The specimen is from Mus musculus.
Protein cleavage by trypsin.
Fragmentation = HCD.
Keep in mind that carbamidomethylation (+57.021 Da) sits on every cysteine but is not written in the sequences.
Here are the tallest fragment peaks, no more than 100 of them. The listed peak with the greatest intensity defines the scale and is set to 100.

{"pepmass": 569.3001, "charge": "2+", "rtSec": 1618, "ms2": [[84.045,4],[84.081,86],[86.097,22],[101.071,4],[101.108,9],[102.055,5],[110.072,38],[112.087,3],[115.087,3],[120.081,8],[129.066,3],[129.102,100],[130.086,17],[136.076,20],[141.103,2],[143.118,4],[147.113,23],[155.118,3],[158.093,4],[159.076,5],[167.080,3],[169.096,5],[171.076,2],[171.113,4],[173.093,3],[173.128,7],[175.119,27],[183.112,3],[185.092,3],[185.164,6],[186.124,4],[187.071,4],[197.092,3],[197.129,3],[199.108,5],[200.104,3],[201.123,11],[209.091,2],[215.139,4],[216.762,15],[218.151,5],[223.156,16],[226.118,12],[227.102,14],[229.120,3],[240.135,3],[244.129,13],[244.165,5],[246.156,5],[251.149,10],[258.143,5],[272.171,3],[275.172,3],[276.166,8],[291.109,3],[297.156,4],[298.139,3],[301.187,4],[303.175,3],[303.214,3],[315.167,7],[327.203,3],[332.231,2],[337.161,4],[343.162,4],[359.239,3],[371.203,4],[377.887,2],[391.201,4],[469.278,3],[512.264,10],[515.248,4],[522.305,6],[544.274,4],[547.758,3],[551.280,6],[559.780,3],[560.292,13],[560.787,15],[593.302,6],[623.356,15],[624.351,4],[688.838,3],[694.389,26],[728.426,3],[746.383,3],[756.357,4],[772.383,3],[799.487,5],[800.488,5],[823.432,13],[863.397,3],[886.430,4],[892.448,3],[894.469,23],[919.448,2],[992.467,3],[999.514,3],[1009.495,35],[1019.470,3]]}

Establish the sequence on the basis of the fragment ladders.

The neutral mass calculated from the precursor m/z 569.3001 and charge 2+ is 1136.586 Da.

y ions, from the C-terminus, starting at water plus a proton (19.018):
y1 175.119: +156.101 = R
y2 246.156: +71.037 = A
y3 359.239: +113.083 = L/I
y4 522.305: +163.066 = Y
y5 623.356: +101.051 = T
y6 694.389: +71.033 = A
y7 823.432: +129.043 = E
y8 894.469: +71.037 = A
y9 1009.495: +115.026 = D
Gap between the last y ion and the whole peptide (MH+): 128.10 = K

Starting from a proton (1.007), the b series reads from the N-terminus:
b2 244.129: +243.122 = a gap consistent with D + K, or R + S
b3 315.167: +71.038 = A
b5 515.248: +200.081 = a gap consistent with A + E
b(n) 892.448: +377.200 = an unread stretch
Remainder from the last b ion to MH+ minus water: 227.13 = a gap consistent with A + R, or L/I + N, or Q + V

Sequence matched: KDAEATYLAR (theoretical mass 1136.583 Da). The mass differences alone cannot distinguish L from I.

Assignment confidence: confident, 99%
Assigned peaks: 175.119: y1+, 246.156: y2+, 359.239: y3+, 522.305: y4+, 623.356: y5+, 694.389: y6+, 823.432: y7+, 894.469: y8+, 1009.495: y9+, 244.129: b2+, 315.167: b3+, 515.248: b5+, 892.448: b8+, 158.093: y1-NH3+, 303.175: y5-H2O++, 992.467: y9-NH3+, 226.118: b2-H2O+, 227.102: b2-NH3+, 297.156: b3-H2O+, 298.139: b3-NH3+, 101.108: a1+, 560.292: prec-H2O++, 560.787: prec-NH3++, 84.045: Imm-E-H2O, 84.081: Imm-K-NH3, 86.097: Imm-L/I, 102.055: Imm-E, 112.087: Imm-R-NH3, 136.076: Imm-Y